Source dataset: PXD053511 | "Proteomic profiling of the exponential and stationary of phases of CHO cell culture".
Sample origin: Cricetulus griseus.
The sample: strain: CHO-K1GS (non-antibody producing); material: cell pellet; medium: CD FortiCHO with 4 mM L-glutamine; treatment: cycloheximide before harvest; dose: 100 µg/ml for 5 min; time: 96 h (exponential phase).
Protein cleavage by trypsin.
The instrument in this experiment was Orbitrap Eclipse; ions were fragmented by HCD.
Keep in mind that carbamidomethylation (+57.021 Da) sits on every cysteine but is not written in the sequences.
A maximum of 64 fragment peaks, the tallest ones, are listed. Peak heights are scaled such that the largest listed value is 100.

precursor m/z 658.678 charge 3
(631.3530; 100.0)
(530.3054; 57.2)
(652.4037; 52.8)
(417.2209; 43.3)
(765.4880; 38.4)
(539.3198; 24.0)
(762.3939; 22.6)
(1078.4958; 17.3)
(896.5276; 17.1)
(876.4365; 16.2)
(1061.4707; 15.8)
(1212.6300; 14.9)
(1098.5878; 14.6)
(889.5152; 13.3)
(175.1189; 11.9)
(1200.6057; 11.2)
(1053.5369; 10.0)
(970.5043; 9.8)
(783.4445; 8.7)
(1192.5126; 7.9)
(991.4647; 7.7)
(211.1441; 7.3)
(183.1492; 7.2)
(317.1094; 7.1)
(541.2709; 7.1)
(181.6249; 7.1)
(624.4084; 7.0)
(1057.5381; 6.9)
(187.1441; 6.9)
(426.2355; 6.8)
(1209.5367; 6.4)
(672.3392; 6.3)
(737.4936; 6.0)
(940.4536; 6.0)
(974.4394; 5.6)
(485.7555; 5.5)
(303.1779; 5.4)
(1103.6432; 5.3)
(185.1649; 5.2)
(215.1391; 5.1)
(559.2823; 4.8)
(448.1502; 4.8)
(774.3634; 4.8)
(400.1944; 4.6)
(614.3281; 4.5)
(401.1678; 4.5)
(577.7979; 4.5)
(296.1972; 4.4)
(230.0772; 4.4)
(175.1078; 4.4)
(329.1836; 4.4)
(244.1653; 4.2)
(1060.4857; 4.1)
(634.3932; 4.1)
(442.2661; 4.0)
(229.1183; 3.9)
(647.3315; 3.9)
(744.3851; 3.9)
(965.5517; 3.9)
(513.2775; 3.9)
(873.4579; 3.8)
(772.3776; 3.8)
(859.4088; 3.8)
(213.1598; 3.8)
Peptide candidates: {"IPLSQLLMSDNMTINQR": "99%"}
Elemental formula: C83H144N24O27S2; Explained intensity: 79%; Bond coverage: 13 of 16; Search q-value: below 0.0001; Neutral mass: 1973.012 Da; Residues whose order the peaks leave open: I1-P2, L3-Q5
Fragment ions:
- y5, 631.3530
- y4, 530.3054
- b6, 652.4037
- y3, 417.2209
- b7, 765.4880
- b5, 539.3198
- y6, 762.3939
- y9, 1078.4958
- b8, 896.5276
- y7, 876.4365
- y9-NH3, 1061.4707
- b11, 1212.6300
- b10, 1098.5878
- y1, 175.1189
- y10-NH3, 1192.5126
- y8, 991.4647
- b2, 211.1441
- a2, 183.1492
- int SDN, 317.1094
- a6, 624.4084
- int TI-CO, 187.1441
- int PLSQ, 426.2355
- y10, 1209.5367
- a7, 737.4936
- y8-NH3, 974.4394
- y2, 303.1779
- int TI, 215.1391
- int MSDN, 448.1502
- y3-NH3, 400.1944
- y5-NH3, 614.3281
- int DN, 230.0772
- int LSQ, 329.1836
- y9-H2O, 1060.4857
- b6-H2O, 634.3932
- int LSQL, 442.2661
- y6-H2O, 744.3851
- b9-H2O, 965.5517
- y4-NH3, 513.2775
- y7-NH3, 859.4088